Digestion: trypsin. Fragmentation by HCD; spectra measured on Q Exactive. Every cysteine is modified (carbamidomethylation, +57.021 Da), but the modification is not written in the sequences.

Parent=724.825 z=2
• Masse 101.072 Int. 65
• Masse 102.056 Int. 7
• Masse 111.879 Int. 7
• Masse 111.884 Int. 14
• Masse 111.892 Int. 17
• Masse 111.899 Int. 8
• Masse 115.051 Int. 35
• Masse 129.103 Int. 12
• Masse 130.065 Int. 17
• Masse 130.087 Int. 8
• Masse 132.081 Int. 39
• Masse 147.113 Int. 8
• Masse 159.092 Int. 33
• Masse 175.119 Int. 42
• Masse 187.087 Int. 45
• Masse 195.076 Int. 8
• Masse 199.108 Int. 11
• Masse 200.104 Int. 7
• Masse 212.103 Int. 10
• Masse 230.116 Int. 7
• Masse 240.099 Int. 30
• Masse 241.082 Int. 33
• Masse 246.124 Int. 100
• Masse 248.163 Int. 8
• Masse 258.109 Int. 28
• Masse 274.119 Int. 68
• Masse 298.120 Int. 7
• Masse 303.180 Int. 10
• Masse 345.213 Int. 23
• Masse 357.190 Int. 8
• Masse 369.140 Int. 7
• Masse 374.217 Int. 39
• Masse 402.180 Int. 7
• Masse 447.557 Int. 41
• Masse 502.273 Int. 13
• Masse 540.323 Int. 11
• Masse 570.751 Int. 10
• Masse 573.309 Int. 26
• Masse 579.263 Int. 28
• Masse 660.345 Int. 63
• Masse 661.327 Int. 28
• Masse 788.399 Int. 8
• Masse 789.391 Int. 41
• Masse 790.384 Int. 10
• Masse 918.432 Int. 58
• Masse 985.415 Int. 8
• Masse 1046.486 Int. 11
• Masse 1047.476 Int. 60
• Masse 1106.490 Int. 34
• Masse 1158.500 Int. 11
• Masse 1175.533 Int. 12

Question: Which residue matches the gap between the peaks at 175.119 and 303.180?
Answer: A difference of 128.061 is observed; it matches glutamine (Q), residue mass 128.059.

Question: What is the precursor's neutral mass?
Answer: From (m/z − 1.00728) × 2 we get 1447.635 Da.

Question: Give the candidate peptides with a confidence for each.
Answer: SWQEEQ[+0.9840]SAQAQR
Confidence: secure

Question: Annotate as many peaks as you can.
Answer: Q immonium at 101.072, E immonium at 102.056, W immonium at 159.092, y1 at 175.119, internal AQ at 200.104, internal QE-CO at 230.116, internal QE-H2O at 240.099, a2 at 246.124, internal QE at 258.109, b2 at 274.119, y2 at 303.180, y3-NH3 at 357.190, y3 at 374.217, b3 at 402.180, y4 at 502.273, y5 at 573.309, y10-H2O++ at 579.263, y6 at 660.345, y7 at 789.391, y8 at 918.432, y9 at 1047.476, y10-NH3 at 1158.500, y10 at 1175.533